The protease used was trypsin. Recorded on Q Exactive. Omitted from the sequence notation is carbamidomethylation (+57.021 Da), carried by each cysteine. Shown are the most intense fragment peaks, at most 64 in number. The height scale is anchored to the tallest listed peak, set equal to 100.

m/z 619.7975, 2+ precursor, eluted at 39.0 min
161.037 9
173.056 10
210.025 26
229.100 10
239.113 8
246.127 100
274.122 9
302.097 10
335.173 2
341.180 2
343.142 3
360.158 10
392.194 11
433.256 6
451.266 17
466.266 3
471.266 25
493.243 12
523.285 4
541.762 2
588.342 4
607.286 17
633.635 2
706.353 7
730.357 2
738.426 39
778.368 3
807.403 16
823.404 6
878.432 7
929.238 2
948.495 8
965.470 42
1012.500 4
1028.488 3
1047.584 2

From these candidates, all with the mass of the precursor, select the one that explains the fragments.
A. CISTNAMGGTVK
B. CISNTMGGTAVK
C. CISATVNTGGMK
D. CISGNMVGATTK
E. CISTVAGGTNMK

CISATVNTGGMK, choice C.

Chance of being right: 99%
Fragment ions: 335.17 y3 | 392.19 y4 | 493.24 y5 | 607.29 y6 | 706.35 y7 | 807.40 y8 | 878.43 y9 | 965.47 y10 | 274.12 b2 | 343.14 b3-H2O | 246.13 a2